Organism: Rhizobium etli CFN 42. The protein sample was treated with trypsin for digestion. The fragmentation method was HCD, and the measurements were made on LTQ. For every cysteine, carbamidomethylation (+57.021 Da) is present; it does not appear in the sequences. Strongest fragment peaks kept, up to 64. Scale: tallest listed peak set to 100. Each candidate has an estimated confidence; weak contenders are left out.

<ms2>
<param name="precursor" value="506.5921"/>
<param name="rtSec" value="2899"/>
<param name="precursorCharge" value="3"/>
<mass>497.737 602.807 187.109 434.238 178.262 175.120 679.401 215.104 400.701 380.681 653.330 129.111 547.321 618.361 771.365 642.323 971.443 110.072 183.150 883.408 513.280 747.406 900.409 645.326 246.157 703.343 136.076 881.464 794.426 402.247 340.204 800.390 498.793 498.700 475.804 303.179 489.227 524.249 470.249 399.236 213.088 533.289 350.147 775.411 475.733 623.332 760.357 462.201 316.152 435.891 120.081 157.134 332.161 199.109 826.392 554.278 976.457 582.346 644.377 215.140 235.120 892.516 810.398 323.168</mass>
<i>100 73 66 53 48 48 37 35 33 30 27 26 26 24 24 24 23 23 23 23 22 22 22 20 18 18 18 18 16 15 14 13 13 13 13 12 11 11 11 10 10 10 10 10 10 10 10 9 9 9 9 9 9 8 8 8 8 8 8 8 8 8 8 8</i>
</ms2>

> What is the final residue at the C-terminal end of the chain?
R, that is, arginine.

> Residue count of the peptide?
13 residues.

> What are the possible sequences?
RIENEEEAISTAR (almost certain)

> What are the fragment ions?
{"175.120": "y1", "246.157": "y2", "434.238": "y4", "547.321": "y5", "618.361": "y6", "747.406": "y7", "399.236": "b3", "513.280": "b4", "642.323": "b5", "771.365": "b6", "900.409": "b7", "971.443": "b8"}

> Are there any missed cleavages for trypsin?
The chain stayed uncut after R1, which makes 1.

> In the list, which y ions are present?
y1, y2, y4, y5, y6 and y7.